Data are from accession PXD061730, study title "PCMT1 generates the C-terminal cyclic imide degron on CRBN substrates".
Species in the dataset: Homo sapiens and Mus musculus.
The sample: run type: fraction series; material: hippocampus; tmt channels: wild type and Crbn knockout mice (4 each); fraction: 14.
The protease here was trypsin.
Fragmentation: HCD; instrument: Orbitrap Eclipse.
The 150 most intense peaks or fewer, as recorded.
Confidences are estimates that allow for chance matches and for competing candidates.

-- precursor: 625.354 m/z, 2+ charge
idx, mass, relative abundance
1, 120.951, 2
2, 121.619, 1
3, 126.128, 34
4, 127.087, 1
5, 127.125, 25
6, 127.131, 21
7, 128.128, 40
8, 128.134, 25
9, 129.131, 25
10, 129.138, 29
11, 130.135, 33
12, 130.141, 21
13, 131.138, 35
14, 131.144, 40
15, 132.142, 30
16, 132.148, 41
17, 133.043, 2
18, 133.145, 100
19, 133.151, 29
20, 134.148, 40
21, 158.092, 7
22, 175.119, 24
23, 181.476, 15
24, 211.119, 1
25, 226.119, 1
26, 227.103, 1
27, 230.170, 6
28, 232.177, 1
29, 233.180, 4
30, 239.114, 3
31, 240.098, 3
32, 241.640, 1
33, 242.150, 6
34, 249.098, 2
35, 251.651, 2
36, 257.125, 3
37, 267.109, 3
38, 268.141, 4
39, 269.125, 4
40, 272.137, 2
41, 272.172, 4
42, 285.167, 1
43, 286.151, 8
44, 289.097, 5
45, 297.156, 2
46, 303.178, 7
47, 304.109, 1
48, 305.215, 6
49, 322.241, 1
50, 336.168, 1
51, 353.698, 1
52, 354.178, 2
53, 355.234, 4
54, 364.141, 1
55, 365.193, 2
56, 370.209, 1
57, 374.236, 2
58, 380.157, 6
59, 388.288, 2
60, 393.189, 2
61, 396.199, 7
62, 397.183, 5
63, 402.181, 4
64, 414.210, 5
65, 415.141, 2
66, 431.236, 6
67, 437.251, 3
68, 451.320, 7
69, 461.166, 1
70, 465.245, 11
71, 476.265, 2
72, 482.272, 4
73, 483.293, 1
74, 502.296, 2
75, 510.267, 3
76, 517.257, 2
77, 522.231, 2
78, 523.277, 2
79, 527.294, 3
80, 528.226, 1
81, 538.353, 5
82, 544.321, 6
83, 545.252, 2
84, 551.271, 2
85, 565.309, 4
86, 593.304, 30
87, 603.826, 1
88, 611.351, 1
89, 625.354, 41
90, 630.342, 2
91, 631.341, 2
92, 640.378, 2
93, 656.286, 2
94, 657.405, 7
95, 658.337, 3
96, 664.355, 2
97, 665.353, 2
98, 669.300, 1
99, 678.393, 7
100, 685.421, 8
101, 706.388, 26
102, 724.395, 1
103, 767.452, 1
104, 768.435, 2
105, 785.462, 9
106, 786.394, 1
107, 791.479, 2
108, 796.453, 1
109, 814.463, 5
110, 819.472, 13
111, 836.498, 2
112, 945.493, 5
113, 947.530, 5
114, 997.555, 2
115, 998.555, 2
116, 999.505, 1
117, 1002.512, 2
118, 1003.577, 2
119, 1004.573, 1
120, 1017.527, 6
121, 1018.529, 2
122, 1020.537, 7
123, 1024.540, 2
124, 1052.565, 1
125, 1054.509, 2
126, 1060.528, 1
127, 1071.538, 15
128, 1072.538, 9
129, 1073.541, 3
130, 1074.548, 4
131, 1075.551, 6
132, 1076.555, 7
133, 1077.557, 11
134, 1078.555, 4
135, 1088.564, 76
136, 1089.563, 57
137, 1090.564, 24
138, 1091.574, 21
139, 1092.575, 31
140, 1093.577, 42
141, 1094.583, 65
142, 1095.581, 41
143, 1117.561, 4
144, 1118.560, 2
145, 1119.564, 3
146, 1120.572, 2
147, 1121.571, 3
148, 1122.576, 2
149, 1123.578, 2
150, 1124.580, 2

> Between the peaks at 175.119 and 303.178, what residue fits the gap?
A residue mass of 128.059, that of glutamine (Q), matches the observed gap of 128.059.

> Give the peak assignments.
y1 +R	175.12
y2 +Q	303.18
y3 +Q	431.24
y4 +L	544.32
y5 +L	657.41
y6 +Q	785.46
b1 +[TMTpro]-C[Carbamidomethyl]	465.25
b2 +Q	593.30
b3 +L	706.39
b4 +L	819.47
b5 +Q	947.53
y1-NH3	158.09
y2-H2O	285.17
y2-NH3	286.15
y3-NH3	414.21
y4-NH3	527.29
y5-NH3	640.38
y6-NH3	768.44
a1	437.25
a2	565.31
a3	678.39
a4	791.48
precursor(2+)	625.35
QLL internal	355.23
LQQ internal	370.21
QLLQ internal	483.29
Imm-C(cam)	133.04
intact tag	305.22
reporter	126.13
reporter	127.13
reporter	127.13
reporter	128.13
reporter	128.13
reporter	129.13
reporter	129.14
reporter	130.14
reporter	130.14
reporter	131.14
reporter	131.14
reporter	132.14
reporter	132.15
reporter	133.15
reporter	133.15
reporter	134.15

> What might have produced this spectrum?
  [TMTpro]-C[Carbamidomethyl]QLLQQR (prob. 85%)
  [TMTpro]-C[Carbamidomethyl]QILQQR (prob. 15%)
Leucine and isoleucine cannot be told apart here.

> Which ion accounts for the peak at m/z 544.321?
The peak at m/z 544.321 belongs to y4, i.e. the last 4 residues (LQQR), charge 1+.